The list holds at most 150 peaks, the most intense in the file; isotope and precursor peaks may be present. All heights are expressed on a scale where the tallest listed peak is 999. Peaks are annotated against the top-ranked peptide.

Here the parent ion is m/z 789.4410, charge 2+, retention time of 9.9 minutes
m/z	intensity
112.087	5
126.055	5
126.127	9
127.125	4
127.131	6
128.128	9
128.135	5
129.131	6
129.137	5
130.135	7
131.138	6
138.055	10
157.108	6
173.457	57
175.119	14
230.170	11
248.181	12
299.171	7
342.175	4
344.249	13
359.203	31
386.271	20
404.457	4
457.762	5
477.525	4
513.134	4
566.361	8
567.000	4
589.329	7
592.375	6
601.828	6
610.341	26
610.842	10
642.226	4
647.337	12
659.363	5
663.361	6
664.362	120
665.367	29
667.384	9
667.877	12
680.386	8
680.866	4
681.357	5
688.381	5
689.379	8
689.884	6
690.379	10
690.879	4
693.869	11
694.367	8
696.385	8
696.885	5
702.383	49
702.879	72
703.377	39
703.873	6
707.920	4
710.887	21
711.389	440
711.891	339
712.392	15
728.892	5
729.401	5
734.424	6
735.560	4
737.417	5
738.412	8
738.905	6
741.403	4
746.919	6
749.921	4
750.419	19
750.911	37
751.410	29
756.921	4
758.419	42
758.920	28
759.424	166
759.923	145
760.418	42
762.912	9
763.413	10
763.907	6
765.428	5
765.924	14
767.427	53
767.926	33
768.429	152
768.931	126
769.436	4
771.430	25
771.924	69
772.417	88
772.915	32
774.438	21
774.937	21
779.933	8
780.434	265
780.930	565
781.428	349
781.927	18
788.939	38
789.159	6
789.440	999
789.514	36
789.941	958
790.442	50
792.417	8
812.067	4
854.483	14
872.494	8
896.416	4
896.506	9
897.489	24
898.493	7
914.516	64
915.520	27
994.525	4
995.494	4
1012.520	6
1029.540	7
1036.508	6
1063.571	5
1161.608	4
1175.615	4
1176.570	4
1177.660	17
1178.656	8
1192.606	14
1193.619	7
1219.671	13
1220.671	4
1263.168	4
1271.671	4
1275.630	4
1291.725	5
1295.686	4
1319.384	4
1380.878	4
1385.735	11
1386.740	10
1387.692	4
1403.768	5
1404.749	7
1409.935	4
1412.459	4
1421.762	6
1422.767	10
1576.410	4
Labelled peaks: 112.087 -> imm. R-NH3 | 126.127 -> reporter ion | 127.125 -> reporter ion | 127.131 -> reporter ion | 128.128 -> reporter ion | 128.135 -> reporter ion | 129.131 -> reporter ion | 129.137 -> reporter ion | 130.135 -> reporter ion | 131.138 -> reporter ion | 157.108 -> y1-H2O+ | 175.119 -> y1+ | 230.170 -> tag ion | 299.171 -> internal QAV | 342.175 -> y3-NH3+ | 359.203 -> y3+ | 386.271 -> b1+ | 457.762 -> y8++ | 601.828 -> b8-NH3++ | 610.341 -> b8++ | 610.842 -> b8++ isotope | 647.337 -> b3-NH3+ | 664.362 -> b3+ | 665.367 -> b3+ isotope | 693.869 -> b10-NH3++ | 694.367 -> b10-NH3++ isotope | 702.383 -> b10++ | 702.879 -> b10++ isotope | 703.377 -> b10++ 2nd isotope | 703.873 -> b10++ 3rd isotope | 780.434 -> p-H2O++ | 780.930 -> p-NH3++ | 781.428 -> p-NH3++ isotope | 781.927 -> p-NH3++ 2nd isotope | 789.440 -> p++ | 789.941 -> p++ isotope | 790.442 -> p++ 2nd isotope | 792.417 -> b4+ | 896.506 -> y8-H2O+ | 897.489 -> y8-NH3+ | 898.493 -> y8-NH3+ isotope | 914.516 -> y8+ | 915.520 -> y8+ isotope | 1012.520 -> y9-NH3+ | 1029.540 -> y9+ | 1063.571 -> b7+ | 1192.606 -> y10+ | 1193.619 -> y10+ isotope | 1219.671 -> b8+ | 1220.671 -> b8+ isotope | 1385.735 -> b10-H2O+ | 1386.740 -> b10-H2O+ isotope | 1403.768 -> b10+
Interpretation: [+229.1629]-RYDQAVTRPSR [0.99]
Modified residues: a TMT 6/10/11-plex tag on the N-terminus; Formula: C64[13C]4H113N22[15N]O20; Calculated monoisotopic mass: 1576.8637 Da; Mass error: +2.4 ppm; Matched intensity: 61%; Protein: IQ domain-containing protein N (IQCN, Q9H0B3); Residues: 301-311; Neutral mass: 1576.867 Da; Order not fixed by the main ion series: A5-T7, P9-S10

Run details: Origin (species): Homo sapiens. The sample: material: sperm from semen; clinical group: normal. The enzyme used for digestion was trypsin. Spectra were recorded on Orbitrap Fusion using HCD fragmentation.